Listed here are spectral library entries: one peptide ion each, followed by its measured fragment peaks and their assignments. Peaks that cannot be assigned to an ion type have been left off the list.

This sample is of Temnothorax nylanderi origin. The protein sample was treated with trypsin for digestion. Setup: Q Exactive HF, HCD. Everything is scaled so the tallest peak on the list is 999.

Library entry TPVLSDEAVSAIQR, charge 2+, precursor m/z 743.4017
> [171.113,281] <a2+>
> [175.120,120] <y1+>
> [199.108,348] <b2+>
> [280.168,91] <b3-H2O+>
> [298.177,584] <b3+>
> [310.216,110] <int. PVL>
> [383.269,65] <a4+>
> [411.266,119] <b4+>
> [498.299,44] <b5+>
> [574.331,224] <y5+>
> [692.888,68] <y13++>
> [873.482,245] <y8+>
> [988.507,317] <y9+>
> [1075.541,999] <y10+>
> [1188.619,676] <y11+>
> [1287.689,225] <y12+>
Conf.: almost certain, 99%

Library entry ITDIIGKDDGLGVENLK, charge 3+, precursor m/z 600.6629
> [187.144,418] <a2+>
> [197.129,364] <b2-H2O+>
> [215.139,999] <b2+>
> [243.135,197] <y4-H2O++>
> [260.197,178] <y2+>
> [312.155,276] <b3-H2O+>
> [330.167,341] <b3+>
> [374.244,99] <y3+>
> [503.287,160] <y4+>
> [594.319,102] <y11++>
> [622.828,206] <y12++>
> [659.378,327] <y6+>
> [679.374,126] <y13++>
> [679.875,167] <y13++ isotope>
> [735.907,95] <y14++>
> [741.459,186] <b7+>
> [829.479,157] <y8+>
> [856.484,241] <b8+>
> [944.514,91] <y9+>
> [1059.535,208] <y10+>
> [1244.655,264] <y12+>
Conf.: almost certain, 99%

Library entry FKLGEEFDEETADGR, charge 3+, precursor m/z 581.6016
> [175.120,124] <y1+>
> [215.114,96] <y2-NH3+>
> [232.141,999] <y2+>
> [244.093,216] <int. ADG>
> [276.171,229] <b2+>
> [347.168,348] <y3+>
> [418.206,415] <y4+>
> [429.197,114] <int. LGEE>
> [519.252,756] <y5+>
> [648.299,401] <y6+>
> [704.364,173] <b6+>
> [759.324,102] <y7-H2O+>
> [777.341,198] <y7+>
> [892.351,147] <y8+>
> [966.456,127] <b8+>
Conf.: almost certain, 99%

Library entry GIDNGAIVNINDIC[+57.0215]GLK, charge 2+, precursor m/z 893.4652
> [171.113,95] <b2+>
> [172.072,145] <int. NG>
> [202.081,99] <int. DN-CO>
> [229.118,89] <int. ID>
> [230.078,94] <int. DN>
> [243.109,196] <int. NGA>
> [258.141,61] <a3+>
> [260.198,158] <y2+>
> [287.099,229] <int. DNG>
> [317.219,131] <y3+>
> [343.162,101] <int. IDN>
> [358.135,192] <int. DNGA>
> [440.175,322] <b5-NH3+>
> [457.203,148] <b5+>
> [477.245,432] <y4+>
> [510.234,82] <b6-H2O+>
> [511.216,449] <b6-NH3+>
> [528.239,123] <b6+>
> [590.331,252] <y5+>
> [624.307,101] <b7-NH3+>
> [641.330,78] <b7+>
> [705.366,132] <y6+>
> [819.409,490] <y7+>
> [932.490,258] <y8+>
> [1046.532,926] <y9+>
> [1145.601,999] <y10+>
> [1258.693,552] <y11+>
> [1329.697,86] <y12+>
> [1386.745,98] <y13+>
Conf.: almost certain, 99%

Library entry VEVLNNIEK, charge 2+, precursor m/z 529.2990
> [129.102,475] <y1-H2O+>
> [130.087,256] <y1-NH3+>
> [147.113,286] <y1+>
> [201.124,999] <a2+>
> [229.119,736] <b2+>
> [258.146,142] <y2-H2O+>
> [276.155,116] <y2+>
> [342.179,201] <int. LNN>
> [441.248,133] <int. VLNN>
> [503.284,103] <y4+>
> [617.326,256] <y5+>
> [730.405,378] <y6+>
> [829.481,521] <y7+>
> [958.519,139] <y8+>
Conf.: almost certain, 99%

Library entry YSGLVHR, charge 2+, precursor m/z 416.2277
> [110.072,99] <Imm-H>
> [136.076,999] <Imm-Y>
> [175.119,252] <y1+>
> [223.108,198] <a2+>
> [233.092,30] <b2-H2O+>
> [251.104,32] <b2+>
> [290.115,60] <b3-H2O+>
> [291.179,27] <y5++>
> [295.152,52] <y2-NH3+>
> [312.179,97] <y2+>
> [334.696,44] <y6++>
> [411.247,166] <y3+>
> [524.333,30] <y4+>
> [581.352,294] <y5+>
> [668.384,479] <y6+>
Conf.: almost certain, 99%